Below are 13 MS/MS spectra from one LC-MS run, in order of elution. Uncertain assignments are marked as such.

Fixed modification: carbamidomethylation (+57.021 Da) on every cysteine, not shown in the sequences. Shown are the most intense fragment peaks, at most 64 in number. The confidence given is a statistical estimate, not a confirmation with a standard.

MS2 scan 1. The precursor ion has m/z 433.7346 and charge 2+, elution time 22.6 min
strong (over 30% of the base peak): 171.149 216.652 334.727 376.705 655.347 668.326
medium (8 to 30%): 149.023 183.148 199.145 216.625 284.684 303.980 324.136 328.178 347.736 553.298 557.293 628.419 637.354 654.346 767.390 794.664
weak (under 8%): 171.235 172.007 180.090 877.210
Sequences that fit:
1. VVDYTAAK (confidence 0.90)
Theoretical neutral mass: 865.4545 Da
Intensity explained: 30%
Neutral mass: 865.455 Da
Residues whose order the peaks leave open: Y4-K8
Peak labels:
| m/z | ion |
|---|---|
| 171.149 | a2 |
| 199.145 | b2 |
| 553.298 | y5 |
| 668.326 | y6 |
| 767.390 | y7 |

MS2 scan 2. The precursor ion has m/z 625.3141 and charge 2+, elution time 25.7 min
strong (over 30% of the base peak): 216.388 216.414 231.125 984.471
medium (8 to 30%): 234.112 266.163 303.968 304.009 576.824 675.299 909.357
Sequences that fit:
1. KHPGEYIDYK (confidence 0.60)
2. something else (confidence 0.40)
Neutral mass: 1248.614 Da
Peak labels:
| m/z | ion |
|---|---|
| 266.163 | b2 |
| 984.471 | y8 |

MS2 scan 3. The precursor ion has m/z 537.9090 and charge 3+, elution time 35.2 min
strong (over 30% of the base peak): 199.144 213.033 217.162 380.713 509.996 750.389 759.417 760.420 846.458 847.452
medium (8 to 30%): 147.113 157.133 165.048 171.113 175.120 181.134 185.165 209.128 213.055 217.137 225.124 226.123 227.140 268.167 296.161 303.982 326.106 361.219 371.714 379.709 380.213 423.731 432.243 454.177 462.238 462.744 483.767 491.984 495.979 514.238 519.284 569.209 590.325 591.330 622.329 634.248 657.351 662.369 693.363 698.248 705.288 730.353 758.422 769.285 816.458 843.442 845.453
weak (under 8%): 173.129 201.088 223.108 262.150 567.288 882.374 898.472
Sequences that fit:
1. YSTHLQLAEDCM(ox)K (confidence 0.90)
Theoretical neutral mass: 1610.7069 Da
Intensity explained: 10%
Neutral mass: 1610.705 Da
Residues whose order the peaks leave open: Y1-Q6, C11-M12
Peak labels:
| m/z | ion |
|---|---|
| 147.113 | y1 |
| 223.108 | a2 |
| 454.177 | y3 |
| 569.209 | y4 |
| 634.248 | y5-CH4SO |
| 698.248 | y5 |
| 705.288 | y6-CH4SO |
| 730.353 | b6 |
| 769.285 | y6 |
| 843.442 | b7 |
| 882.374 | y7 |

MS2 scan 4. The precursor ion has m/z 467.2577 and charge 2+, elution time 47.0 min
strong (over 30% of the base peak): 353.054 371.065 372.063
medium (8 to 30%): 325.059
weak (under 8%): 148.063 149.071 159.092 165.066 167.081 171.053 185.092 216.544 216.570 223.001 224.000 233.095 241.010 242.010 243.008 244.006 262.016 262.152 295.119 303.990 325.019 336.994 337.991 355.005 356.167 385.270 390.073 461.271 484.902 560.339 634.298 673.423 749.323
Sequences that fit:
1. EMLVSNLK (confidence 0.90)
Theoretical neutral mass: 932.5001 Da
Intensity explained: 6%
Neutral mass: 932.501 Da
Residues whose order the peaks leave open: E1-M2, S5-K8
Peak labels:
| m/z | ion |
|---|---|
| 233.095 | a2 |
| 356.167 | b3-H2O |
| 461.271 | y4 |
| 560.339 | y5 |
| 673.423 | y6 |

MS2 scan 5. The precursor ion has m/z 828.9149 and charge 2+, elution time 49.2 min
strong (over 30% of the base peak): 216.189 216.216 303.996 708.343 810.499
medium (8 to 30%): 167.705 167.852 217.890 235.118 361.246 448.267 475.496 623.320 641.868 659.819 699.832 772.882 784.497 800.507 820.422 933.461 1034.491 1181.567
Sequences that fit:
1. IGAPHFTAQDEETLK (confidence 0.90)
Theoretical neutral mass: 1655.8155 Da
Intensity explained: 34%
Neutral mass: 1655.815 Da
Residues whose order the peaks leave open: I1-A3, A8-E12, T13-K15
Peak labels:
| m/z | ion |
|---|---|
| 361.246 | y3 |
| 623.320 | b6 |
| 659.819 | y11^2 |
| 699.832 | y12-NH3^2 |
| 708.343 | y12^2 |
| 933.461 | y8 |
| 1034.491 | y9 |
| 1181.567 | y10 |

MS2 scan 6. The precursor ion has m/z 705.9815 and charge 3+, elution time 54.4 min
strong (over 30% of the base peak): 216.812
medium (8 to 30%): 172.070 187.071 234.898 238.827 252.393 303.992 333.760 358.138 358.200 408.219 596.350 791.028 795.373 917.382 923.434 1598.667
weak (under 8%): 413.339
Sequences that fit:
1. ADETKDEQFEQCVQNFK (confidence 0.90)
Theoretical neutral mass: 2114.9215 Da
Intensity explained: 22%
Neutral mass: 2114.923 Da
Residues whose order the peaks leave open: A1-D2, E3-Q8, F9-E10, C12-Q14, N15-K17
Peak labels:
| m/z | ion |
|---|---|
| 187.071 | b2 |
| 408.219 | y3 |
| 795.373 | y6 |
| 917.382 | b8 |
| 923.434 | y7 |

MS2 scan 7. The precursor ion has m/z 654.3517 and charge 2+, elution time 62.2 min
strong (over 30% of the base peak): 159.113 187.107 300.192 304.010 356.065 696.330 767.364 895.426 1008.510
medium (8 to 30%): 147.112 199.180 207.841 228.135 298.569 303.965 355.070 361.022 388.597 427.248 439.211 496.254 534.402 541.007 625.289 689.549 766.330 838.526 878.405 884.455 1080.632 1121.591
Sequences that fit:
1. SVLIQAAESAYR (confidence 0.99)
Theoretical neutral mass: 1306.6881 Da
Intensity explained: 60%
Neutral mass: 1306.689 Da
Residues whose order the peaks leave open: S1-V2, S9-R12
Peak labels:
| m/z | ion |
|---|---|
| 159.113 | a2 |
| 187.107 | b2 |
| 300.192 | b3 |
| 439.211 | y8-H2O^2 |
| 496.254 | y4 |
| 625.289 | y5 |
| 696.330 | y6 |
| 767.364 | y7 |
| 878.405 | y8-NH3 |
| 895.426 | y8 |
| 1008.510 | y9 |
| 1121.591 | y10 |

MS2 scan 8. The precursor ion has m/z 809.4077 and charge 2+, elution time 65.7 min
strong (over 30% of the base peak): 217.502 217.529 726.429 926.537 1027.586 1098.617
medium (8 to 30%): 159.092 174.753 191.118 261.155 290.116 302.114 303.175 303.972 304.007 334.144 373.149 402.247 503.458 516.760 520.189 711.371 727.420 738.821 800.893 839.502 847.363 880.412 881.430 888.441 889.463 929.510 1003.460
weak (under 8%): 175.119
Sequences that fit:
1. WDAM(ox)ATSLPQVVQR (confidence 0.99)
Theoretical neutral mass: 1616.7981 Da
Intensity explained: 52%
Neutral mass: 1616.801 Da
Residues whose order the peaks leave open: W1-D2, P9-V11
Peak labels:
| m/z | ion |
|---|---|
| 159.092 | imm(W) |
| 175.119 | y1 |
| 290.116 | int AM(ox)A |
| 302.114 | b2 |
| 303.175 | y2 |
| 373.149 | b3 |
| 402.247 | y3 |
| 520.189 | b4 |
| 726.429 | y6 |
| 800.893 | prec-NH3^2 |
| 839.502 | y7 |
| 926.537 | y8 |
| 1027.586 | y9 |
| 1098.617 | y10 |

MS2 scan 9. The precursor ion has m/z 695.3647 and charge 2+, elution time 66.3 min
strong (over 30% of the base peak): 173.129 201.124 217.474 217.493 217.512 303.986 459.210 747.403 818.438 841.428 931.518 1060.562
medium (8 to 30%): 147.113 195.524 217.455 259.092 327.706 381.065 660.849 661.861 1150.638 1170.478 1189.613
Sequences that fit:
1. SIEELANTLNSAK (confidence 0.99)
Theoretical neutral mass: 1388.7147 Da
Intensity explained: 52%
Neutral mass: 1388.715 Da
Residues whose order the peaks leave open: S1-I2, N7-A12
Peak labels:
| m/z | ion |
|---|---|
| 147.113 | y1 |
| 173.129 | a2 |
| 201.124 | b2 |
| 259.092 | int EE |
| 459.210 | b4 |
| 747.403 | y7 |
| 818.438 | y8 |
| 931.518 | y9 |
| 1060.562 | y10 |
| 1189.613 | y11 |

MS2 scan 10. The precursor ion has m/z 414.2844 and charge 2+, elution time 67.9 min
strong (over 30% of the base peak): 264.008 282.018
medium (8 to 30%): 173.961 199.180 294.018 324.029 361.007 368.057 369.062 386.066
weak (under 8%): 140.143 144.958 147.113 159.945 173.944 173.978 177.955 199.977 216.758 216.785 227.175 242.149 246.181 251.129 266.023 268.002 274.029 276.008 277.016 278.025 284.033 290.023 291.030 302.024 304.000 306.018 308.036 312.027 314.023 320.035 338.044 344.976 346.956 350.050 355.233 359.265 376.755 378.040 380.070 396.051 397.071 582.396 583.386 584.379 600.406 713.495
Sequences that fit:
1. ILLELVK (confidence 0.45)
2. LLLELVK (confidence 0.45)
The I/L forms fit the peaks equally well.
Neutral mass: 826.554 Da
Peak labels for the leading candidate:
| m/z | ion |
|---|---|
| 147.113 | y1 |
| 199.180 | a2 |
| 227.175 | b2 |
| 246.181 | y2 |
| 359.265 | y3 |
| 583.386 | y5-H2O |

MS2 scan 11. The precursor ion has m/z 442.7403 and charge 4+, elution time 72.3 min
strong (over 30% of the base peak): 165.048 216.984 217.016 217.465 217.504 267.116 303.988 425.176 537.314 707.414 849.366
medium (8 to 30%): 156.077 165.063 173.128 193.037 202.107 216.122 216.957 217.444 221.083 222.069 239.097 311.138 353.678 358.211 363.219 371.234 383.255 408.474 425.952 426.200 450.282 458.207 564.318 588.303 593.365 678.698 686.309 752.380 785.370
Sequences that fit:
1. YGREDLDVIGLSFRK (confidence 0.60)
2. YGREDLDVLGLSFRK (confidence 0.30)
The I/L forms fit the peaks equally well.
Neutral mass: 1766.932 Da
Peak labels for the leading candidate:
| m/z | ion |
|---|---|
| 311.138 | b5^2 |
| 450.282 | y3 |
| 537.314 | y4 |
| 707.414 | y6 |
| 849.366 | b7 |

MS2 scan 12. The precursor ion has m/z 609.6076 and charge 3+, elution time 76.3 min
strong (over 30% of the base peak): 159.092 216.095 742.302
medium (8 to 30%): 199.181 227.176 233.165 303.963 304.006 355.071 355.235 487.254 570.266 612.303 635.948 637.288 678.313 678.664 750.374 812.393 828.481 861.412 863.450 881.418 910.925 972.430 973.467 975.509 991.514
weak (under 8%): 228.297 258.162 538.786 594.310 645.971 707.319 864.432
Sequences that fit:
1. LFDHVAECLGDFM(ox)EK (confidence 0.90)
Theoretical neutral mass: 1825.8015 Da
Intensity explained: 23%
Neutral mass: 1825.801 Da
Residues whose order the peaks leave open: L1-V5, A6-E7, G10-D11, F12-K15
Peak labels:
| m/z | ion |
|---|---|
| 233.165 | a2 |
| 570.266 | y4 |
| 594.310 | b5-H2O |
| 612.303 | b5 |
| 678.313 | y6-CH4SO |
| 742.302 | y6 |
| 812.393 | b7 |
| 972.430 | b8 |

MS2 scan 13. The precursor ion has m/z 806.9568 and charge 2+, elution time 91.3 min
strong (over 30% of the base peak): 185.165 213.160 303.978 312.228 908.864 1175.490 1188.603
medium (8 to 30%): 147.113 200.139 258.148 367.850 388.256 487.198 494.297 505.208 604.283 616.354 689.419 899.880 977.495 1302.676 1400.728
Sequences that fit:
1. VIVLGSNWQEVLQK (confidence 0.90)
Theoretical neutral mass: 1611.8984 Da
Intensity explained: 47%
Neutral mass: 1611.899 Da
Residues whose order the peaks leave open: V1-I2, G5-V11, L12-Q13
Peak labels:
| m/z | ion |
|---|---|
| 147.113 | y1 |
| 185.165 | a2 |
| 213.160 | b2 |
| 258.148 | y2-NH3 |
| 312.228 | b3 |
| 388.256 | y3 |
| 1188.603 | y10 |

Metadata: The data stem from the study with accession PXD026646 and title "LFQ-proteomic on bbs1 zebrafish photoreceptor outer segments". Species: Danio rerio. Sample conditions: material: photoreceptor outer segments (retina); genotype: wild type sibling; time: adult, 5 months; extract: sucrose gradient enriched outer segments. Digestion enzyme: trypsin. Setup: Q Exactive HF, HCD.